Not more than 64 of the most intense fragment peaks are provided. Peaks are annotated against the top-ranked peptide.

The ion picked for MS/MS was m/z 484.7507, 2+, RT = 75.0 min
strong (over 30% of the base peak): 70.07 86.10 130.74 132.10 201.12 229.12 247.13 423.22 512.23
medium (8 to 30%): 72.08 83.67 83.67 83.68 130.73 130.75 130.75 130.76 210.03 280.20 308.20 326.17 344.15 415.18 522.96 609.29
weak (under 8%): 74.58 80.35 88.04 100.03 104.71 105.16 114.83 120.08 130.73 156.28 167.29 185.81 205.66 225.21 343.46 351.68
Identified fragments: 70.07 [Imm-P], 72.08 [Imm-V], 86.10 [Imm-L/I], 88.04 [Imm-D], 132.10 [y1], 201.12 [a2], 229.12 [b2], 247.13 [y2], 308.20 [internal PPI], 326.17 [internal PID], 344.15 [b3], 415.18 [b4], 423.22 [internal PPID], 512.23 [b5], 609.29 [b6]
Peptide: VEDAPPIDL
Confidence: 0.99
Not ruled out: -
Modifications: none; Formula: C43H69N9O16; Calculated monoisotopic mass: 967.4862 Da; Error: +0.6 ppm; Intensity explained: 67%; Cleavages seen: 7 of 8; Source protein: DNA-directed RNA polymerase II subunit RPB2 (POLR2B, P30876); Location: 59-67; Taxon: Homo sapiens

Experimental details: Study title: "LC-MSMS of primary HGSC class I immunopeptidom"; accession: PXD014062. The analysed material came from Homo sapiens. Sample conditions: material: ovarian tumor tissue; clinical group: high-grade serous ovarian carcinoma; extract: MHC class I immunoprecipitated peptides (W6/32). Protease: none. Note that the instrument was Q Exactive HF.